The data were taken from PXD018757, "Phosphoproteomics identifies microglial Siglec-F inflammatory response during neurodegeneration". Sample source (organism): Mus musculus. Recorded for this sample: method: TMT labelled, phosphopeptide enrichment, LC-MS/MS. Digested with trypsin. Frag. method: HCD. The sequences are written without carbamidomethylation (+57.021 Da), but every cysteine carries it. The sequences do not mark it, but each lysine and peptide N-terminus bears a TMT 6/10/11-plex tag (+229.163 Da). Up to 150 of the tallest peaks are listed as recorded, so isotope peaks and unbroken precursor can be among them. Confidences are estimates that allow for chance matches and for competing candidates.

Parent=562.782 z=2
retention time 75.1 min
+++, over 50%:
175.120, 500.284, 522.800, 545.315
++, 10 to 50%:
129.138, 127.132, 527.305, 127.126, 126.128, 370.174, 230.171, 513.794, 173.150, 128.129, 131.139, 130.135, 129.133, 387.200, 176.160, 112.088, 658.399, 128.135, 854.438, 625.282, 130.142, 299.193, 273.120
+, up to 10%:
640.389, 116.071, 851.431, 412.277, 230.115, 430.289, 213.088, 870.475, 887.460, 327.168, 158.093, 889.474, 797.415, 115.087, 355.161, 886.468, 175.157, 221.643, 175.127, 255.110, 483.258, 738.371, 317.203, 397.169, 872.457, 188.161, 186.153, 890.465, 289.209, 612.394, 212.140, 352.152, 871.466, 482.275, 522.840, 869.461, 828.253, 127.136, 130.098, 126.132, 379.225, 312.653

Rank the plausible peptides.
S(ph)LDLPDR
Reliability: confident, 98%

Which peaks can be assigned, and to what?
112.088 -> imm(R-NH3) | 126.128 -> reporter ion | 126.132 -> reporter ion | 127.126 -> reporter ion | 127.132 -> reporter ion | 127.136 -> reporter ion | 128.129 -> reporter ion | 128.135 -> reporter ion | 129.133 -> reporter ion | 129.138 -> reporter ion | 130.135 -> reporter ion | 130.142 -> reporter ion | 131.139 -> reporter ion | 158.093 -> y1-NH3 | 175.120 -> y1 | 213.088 -> internal-PD | 230.171 -> whole tag | 273.120 -> y2-NH3 | 370.174 -> y3-NH3 | 387.200 -> y3 | 397.169 -> b1 | 412.277 -> b2-H3PO4 | 482.275 -> y4-H2O | 483.258 -> y4-NH3 | 500.284 -> y4 | 513.794 -> parent-H3PO4++ | 527.305 -> b3-H3PO4 | 625.282 -> b3 | 640.389 -> b4-H3PO4 | 738.371 -> b4

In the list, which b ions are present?
b1, b3 and b4.